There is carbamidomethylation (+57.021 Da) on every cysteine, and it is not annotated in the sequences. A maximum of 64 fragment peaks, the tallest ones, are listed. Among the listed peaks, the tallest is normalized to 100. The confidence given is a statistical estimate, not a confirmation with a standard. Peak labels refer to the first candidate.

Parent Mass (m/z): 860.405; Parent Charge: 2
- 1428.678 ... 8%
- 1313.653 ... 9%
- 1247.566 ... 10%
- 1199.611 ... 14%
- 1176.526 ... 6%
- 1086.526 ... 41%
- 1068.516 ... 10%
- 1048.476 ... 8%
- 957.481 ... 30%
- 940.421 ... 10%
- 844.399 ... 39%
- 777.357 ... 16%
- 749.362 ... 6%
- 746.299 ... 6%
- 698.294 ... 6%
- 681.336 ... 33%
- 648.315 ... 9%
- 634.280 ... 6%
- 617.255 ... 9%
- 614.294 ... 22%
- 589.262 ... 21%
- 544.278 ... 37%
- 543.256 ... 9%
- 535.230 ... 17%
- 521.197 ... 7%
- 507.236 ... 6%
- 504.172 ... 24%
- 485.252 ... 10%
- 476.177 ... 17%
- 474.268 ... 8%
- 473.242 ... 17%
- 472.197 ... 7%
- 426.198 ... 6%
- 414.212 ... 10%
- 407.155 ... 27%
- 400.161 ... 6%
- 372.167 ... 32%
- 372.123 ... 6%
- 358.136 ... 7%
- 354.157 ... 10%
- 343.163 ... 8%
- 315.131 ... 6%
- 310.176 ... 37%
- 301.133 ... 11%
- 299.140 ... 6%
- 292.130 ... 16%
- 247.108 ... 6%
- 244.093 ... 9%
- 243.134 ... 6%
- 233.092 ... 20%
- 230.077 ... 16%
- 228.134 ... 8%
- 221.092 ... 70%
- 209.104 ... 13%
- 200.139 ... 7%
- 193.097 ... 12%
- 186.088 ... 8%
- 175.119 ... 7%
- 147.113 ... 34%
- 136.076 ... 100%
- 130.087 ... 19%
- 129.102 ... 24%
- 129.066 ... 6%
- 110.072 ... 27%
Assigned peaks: y1 147.113, y2 310.176, y3 473.242, y4 544.278, y5 681.336, y6 844.399, y7 957.481, y8 1086.526, y9 1199.611, y10 1313.653, y11 1428.678, b2 221.092, b3 292.130, b4 407.155, b5 521.197, b6 634.280, b10 1176.526, b11 1247.566, y1-H2O 129.102, y1-NH3 130.087, y8-H2O 1068.516, b5-NH3 504.172, b6-NH3 617.255, b7-NH3 746.299, a2 193.097, internal-GA 129.066, internal-NL-CO 200.139, internal-HA 209.104, internal-NL 228.134, internal-DN 230.077, internal-LE 243.134, internal-GAD 244.093, internal-DNL 343.163, internal-GADN 358.136, internal-YHA 372.167, internal-IYH 414.212, internal-IYHA 485.252, internal-YHAY 535.230, internal-EIYH 543.256, immonium H 110.072, immonium Y 136.076
Interpretation: YGADNLEIYHAYYK (0.99)
Formula: C81H110N18O24; Monoisotopic mass: 1718.7940 Da; Matched intensity: 79%; Bond coverage: 12 of 13; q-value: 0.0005; Stretches of unproven order: Y1-G2

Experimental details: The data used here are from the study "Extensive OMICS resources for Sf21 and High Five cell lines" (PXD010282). Species in the dataset: Spodoptera frugiperda and Trichoplusia ni. Sample details: strain: Sf21; material: cells; extract: tryptic peptides, high pH reversed-phase prefractionated; method: MaxQuant Andromeda peak list, HCD FTMS. Digestion: trypsin. Note that fragments of known charge are reported as if singly charged.